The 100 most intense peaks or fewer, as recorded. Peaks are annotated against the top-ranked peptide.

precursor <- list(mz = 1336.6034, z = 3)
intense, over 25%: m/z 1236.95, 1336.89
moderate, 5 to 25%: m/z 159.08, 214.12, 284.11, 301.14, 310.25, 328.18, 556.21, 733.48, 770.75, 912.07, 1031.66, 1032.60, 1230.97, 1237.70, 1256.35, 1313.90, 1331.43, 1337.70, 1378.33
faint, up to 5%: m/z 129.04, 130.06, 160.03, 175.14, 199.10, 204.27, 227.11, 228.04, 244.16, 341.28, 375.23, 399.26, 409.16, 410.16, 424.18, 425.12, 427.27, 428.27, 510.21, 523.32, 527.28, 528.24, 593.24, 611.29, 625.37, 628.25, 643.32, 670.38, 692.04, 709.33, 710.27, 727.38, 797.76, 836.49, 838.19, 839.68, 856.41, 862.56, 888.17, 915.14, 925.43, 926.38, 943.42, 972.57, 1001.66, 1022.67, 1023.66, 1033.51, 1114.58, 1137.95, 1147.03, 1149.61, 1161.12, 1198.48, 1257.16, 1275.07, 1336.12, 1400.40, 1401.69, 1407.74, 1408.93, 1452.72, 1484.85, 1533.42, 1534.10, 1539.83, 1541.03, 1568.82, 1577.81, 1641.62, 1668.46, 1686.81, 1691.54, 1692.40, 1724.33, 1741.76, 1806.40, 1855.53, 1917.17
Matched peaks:
m/z 733.48: y12^2+
m/z 862.56: y14^2+ +EE
m/z 1032.60: y17^2+ +LEV
m/z 1256.35: y21^2+
m/z 1313.90: y22^2+ +D
m/z 1378.33: y23^2+ +E
m/z 1533.42: y27^2+
m/z 1236.95: y33^3+
m/z 301.14: b2 +WN
m/z 628.25: b5 +PET
m/z 727.38: b6 +V
m/z 856.41: b7 +E
m/z 943.42: b8 +S
m/z 972.57: b18^2+
m/z 284.11: b2-NH3
m/z 510.21: b4-NH3
m/z 611.29: b5-NH3
m/z 709.33: b6-H2O
m/z 925.43: b8-H2O
m/z 1230.97: y33-H2O^3+ or y33-NH3^3+
Top candidate: WNPETVESPGGVEDSQQCLEVEEGPEREQHQESLR, probability 99%
Modifications: none; Chemical formula: C166H255N49O65S; Calculated mass: 4006.7875 Da; Precursor mass error: +0.2 ppm; Intensity explained: 44%; Cleavages seen: 11 of 34; Source protein: Nestin (Nes, Q6P5H2); Residues: 1181-1215; Order not shown by the fragments: W1-N2, P3-T5, P9-V12, S15-C18, L19-V21, G24-R35

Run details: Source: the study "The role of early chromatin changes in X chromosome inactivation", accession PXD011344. The sample was sourced from Mus musculus. Sample details: strain: TX1072 female embryonic stem cell line or derived clone; material: embryonic stem cell nuclear extract; extract: anti-FLAG immunoprecipitation, on-bead digest. Proteins were proteolysed with trypsin. The measurements used Orbitrap Fusion as the mass spectrometer and HCD for fragmentation. MS2 resolution: low (0.5 m/z tolerance).